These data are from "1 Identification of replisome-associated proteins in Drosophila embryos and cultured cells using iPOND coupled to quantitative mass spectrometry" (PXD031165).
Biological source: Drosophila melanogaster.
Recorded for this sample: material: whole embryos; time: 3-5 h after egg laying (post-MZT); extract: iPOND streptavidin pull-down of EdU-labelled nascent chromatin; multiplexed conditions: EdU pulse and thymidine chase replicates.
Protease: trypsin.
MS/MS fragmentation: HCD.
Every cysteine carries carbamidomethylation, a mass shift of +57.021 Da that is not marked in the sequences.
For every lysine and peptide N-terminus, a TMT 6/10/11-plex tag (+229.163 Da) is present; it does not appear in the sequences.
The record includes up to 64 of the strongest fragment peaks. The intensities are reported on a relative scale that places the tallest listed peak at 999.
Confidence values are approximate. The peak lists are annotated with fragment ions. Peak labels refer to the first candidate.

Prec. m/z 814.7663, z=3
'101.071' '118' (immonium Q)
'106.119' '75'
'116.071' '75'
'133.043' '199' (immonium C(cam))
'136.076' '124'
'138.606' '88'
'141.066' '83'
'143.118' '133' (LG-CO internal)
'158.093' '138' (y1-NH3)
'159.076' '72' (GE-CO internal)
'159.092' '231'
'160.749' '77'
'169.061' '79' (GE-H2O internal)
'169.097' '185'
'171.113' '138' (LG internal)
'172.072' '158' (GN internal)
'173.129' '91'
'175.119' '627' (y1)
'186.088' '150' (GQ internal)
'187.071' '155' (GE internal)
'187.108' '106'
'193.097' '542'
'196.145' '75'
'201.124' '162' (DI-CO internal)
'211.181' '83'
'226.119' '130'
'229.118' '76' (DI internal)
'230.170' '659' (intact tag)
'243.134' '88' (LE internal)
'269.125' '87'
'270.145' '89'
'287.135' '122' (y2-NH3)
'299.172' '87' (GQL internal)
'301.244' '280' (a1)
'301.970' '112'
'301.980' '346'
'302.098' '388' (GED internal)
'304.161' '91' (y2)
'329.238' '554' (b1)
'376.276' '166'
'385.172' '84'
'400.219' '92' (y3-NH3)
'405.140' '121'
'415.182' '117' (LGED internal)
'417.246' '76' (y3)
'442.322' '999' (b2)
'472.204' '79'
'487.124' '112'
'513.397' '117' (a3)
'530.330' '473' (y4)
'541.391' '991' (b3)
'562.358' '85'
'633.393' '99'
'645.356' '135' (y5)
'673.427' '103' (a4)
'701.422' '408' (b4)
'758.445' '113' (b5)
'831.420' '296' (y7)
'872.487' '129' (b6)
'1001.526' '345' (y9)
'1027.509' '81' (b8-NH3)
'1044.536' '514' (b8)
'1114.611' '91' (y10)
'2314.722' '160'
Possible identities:
1. VLVCGNGDVGQLGLGEDILER, 0.99
Modifications: only the fixed ones; Formula: C101[13C]4H177N28[15N]O35S; Calculated mass: 2441.2787 Da; Explained intensity: 73%; Cleavages seen: 15 of 20; Neutral mass: 2441.277 Da; Termini: one end was not made by the enzyme; Residues the ladder does not order: G7-D8, V9-Q11, G13-L14, G15-E16